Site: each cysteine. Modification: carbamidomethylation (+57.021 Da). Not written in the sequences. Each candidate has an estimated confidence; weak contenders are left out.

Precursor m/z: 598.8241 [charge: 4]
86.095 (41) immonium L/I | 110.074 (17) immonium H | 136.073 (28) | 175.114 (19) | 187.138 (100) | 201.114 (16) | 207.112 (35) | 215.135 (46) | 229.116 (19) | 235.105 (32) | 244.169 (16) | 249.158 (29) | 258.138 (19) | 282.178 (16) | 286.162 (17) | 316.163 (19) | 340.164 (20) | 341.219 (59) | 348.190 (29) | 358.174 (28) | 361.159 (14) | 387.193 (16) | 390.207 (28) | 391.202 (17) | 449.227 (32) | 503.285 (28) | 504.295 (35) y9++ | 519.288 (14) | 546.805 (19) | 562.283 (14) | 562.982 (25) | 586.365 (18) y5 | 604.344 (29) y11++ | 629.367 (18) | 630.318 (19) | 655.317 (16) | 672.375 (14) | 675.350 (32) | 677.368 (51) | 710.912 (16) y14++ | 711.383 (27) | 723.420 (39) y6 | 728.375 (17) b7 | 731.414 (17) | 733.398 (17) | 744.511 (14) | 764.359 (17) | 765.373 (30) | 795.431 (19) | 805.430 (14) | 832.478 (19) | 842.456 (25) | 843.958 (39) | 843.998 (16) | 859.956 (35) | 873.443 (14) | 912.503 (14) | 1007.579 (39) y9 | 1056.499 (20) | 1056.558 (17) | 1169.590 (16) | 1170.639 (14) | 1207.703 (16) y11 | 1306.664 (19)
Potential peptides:
1) VASLEEVPFAAASIGQVHQGLLR (high)
Modified residues: none; Monoisotopic mass: 2391.2910 Da; Share of listed intensity explained: 17%; Organism: Homo sapiens; Precursor neutral mass: 2391.267 Da

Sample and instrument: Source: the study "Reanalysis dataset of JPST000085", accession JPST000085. Derived from Homo sapiens. Experimental condition: strain: 585A1 induced pluripotent stem cell line; material: cells. Digestion was done with trypsin. The instrument in this experiment was TripleTOF 5600.